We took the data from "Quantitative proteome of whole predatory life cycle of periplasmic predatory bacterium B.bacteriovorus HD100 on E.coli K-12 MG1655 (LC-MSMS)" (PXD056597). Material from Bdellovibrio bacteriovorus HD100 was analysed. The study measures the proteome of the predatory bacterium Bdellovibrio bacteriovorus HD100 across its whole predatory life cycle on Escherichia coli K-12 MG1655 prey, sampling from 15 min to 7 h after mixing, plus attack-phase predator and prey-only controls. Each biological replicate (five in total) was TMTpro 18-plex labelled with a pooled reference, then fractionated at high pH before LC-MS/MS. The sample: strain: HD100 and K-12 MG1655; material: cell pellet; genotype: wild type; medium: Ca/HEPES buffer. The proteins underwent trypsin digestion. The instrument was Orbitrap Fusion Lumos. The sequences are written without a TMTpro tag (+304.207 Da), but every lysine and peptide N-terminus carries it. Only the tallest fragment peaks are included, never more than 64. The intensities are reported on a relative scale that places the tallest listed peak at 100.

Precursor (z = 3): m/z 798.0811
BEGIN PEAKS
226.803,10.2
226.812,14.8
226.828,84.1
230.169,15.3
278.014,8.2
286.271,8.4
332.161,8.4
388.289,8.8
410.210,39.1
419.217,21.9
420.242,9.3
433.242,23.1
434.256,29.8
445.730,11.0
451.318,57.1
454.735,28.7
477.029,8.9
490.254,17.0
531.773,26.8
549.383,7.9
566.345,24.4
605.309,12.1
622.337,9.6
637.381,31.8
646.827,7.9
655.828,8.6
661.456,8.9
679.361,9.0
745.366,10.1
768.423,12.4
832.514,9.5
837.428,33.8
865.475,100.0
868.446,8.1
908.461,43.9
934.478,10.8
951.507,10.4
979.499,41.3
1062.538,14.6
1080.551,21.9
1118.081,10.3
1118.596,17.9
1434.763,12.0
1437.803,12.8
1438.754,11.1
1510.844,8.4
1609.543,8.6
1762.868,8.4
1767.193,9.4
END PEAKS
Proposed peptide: ESTGTGAATFTAQPMADK (99%)
Modified residues: only the fixed ones
Mass error: -0.9 ppm
Explained intensity: 48%
Bonds covered: 12 of 17
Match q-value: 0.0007
Residues the ladder does not order: S2-T3, T5-G6, F10-Q13
Peak annotations: y5 2+ (433.242), b1 (434.256), y1 (451.318), y2 (566.345), b3 (622.337), y3 (637.381), b4 (679.361), y4 (768.423), b6 (837.428), y5 (865.475), b7 (908.461), a8 (951.507), b8 (979.499), b9-H2O (1062.538), b9 (1080.551)